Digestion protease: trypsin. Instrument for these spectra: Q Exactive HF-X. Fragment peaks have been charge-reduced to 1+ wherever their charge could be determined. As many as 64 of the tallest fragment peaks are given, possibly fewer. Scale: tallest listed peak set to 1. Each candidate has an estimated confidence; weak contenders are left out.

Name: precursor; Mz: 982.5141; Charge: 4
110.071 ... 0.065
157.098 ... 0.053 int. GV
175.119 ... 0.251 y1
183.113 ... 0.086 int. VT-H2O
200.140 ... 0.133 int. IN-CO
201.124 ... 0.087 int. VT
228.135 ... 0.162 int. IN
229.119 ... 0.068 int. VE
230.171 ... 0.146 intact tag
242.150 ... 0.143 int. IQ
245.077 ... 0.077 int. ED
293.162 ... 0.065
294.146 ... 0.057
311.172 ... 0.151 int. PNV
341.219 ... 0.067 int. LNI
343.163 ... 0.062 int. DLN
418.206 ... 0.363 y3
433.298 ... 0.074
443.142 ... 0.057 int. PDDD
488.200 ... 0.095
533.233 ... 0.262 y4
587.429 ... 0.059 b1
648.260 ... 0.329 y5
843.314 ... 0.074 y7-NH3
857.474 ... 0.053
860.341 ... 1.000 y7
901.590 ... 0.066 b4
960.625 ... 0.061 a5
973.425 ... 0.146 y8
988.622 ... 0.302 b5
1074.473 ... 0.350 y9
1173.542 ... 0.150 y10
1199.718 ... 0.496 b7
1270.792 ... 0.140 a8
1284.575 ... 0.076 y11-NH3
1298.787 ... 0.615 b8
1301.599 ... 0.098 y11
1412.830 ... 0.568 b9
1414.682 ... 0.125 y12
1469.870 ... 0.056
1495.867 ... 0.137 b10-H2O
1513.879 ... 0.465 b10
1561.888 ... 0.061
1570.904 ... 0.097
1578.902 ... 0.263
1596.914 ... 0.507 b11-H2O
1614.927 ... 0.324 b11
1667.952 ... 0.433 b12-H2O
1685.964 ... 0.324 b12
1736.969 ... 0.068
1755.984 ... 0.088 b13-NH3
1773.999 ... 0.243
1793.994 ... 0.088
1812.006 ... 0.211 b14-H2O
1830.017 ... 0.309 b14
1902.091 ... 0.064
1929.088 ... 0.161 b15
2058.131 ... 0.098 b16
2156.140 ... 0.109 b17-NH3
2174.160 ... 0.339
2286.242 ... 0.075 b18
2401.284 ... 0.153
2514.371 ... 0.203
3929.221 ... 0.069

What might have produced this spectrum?
[TMT6plex]-K[TMT6plex]INSSPNVNTTASGVEDLNIIQVTIPDDDNER
Chance of being right: 99%

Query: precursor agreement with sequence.
The error is 0.0 ppm relative to the theoretical m/z of 982.5141.

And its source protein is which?
General transcription factor II-I (GTF2I, P78347), residues 827 to 858.

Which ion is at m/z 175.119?
What appears at m/z 175.119 is y1, namely the last residue (R), charge 1+.